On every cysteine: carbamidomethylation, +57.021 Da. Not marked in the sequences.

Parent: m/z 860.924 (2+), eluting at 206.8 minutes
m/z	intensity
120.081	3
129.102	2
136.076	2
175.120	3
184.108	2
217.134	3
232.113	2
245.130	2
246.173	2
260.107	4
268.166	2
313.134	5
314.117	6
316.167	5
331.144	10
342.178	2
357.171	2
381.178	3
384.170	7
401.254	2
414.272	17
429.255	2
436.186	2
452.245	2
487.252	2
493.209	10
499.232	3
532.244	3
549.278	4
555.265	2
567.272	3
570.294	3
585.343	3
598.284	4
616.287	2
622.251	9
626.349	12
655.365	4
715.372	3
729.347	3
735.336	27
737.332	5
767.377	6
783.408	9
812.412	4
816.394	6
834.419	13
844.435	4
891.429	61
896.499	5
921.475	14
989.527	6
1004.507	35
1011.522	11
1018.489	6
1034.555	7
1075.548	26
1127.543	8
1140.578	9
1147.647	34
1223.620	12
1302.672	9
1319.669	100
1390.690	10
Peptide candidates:
  QMAAPFAIGVLEGCEK, probability 0.99
Calculated mass: 1719.8324 Da; Bonds covered: 11 of 15; From protein: Cytochrome b5 family heme/steroid binding domain-containing protein (BN1205_055350, B9PX54); Taxon: Toxoplasma gondii
Explained peaks:
120.081	3	imm(F)
129.102	2	y(1)-H2O
136.076	2	?
175.120	3	?
184.108	2	?
217.134	3	int(PF-CO)
232.113	2	a(2)
245.130	2	int(PF)
246.173	2	?
260.107	4	b(2)
268.166	2	?
313.134	5	b(3)-H2O
314.117	6	b(3)-NH3
316.167	5	int(APF)
331.144	10	b(3)
342.178	2	?
357.171	2	?
381.178	3	?
384.170	7	b(4)-H2O
401.254	2	?
414.272	17	?
429.255	2	?
436.186	2	y(3)
452.245	2	?
487.252	2	?
493.209	10	y(4)
499.232	3	b(5)
532.244	3	?
549.278	4	?
555.265	2	?
567.272	3	?
570.294	3	?
585.343	3	int(PFAIGV)
598.284	4	?
616.287	2	?
622.251	9	y(5)
626.349	12	?
655.365	4	?
715.372	3	?
729.347	3	?
735.336	27	y(6)
737.332	5	?
767.377	6	?
783.408	9	?
812.412	4	b(8)-H2O
816.394	6	y(7)-H2O
834.419	13	?
844.435	4	?
891.429	61	y(8)
896.499	5	?
921.475	14	?
989.527	6	?
1004.507	35	y(9)
1011.522	11	?
1018.489	6	?
1034.555	7	?
1075.548	26	y(10)
1127.543	8	?
1140.578	9	?
1147.647	34	?
1223.620	12	?
1302.672	9	?
1319.669	100	y(12)
1390.690	10	?

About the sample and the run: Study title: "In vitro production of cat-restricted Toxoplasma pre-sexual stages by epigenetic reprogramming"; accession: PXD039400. Organisms in this study: Homo sapiens and Toxoplasma gondii RH. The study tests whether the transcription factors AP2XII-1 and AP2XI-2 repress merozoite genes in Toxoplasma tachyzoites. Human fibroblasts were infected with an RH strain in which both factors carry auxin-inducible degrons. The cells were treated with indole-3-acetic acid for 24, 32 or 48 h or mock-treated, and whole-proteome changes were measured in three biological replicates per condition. The sample: strain: RH AP2XII-1 mAID / AP2XI-2 mAID; material: infected human foreskin fibroblast cells; genotype: AP2XII-1 and AP2XI-2 conditional double knockdown (auxin-inducible degron); treatment: indole-3-acetic acid (AP2 depletion); time: 48 h; medium: DMEM with 10% fetal bovine serum. enzyme=trypsin. Instrument used: Q Exactive HF.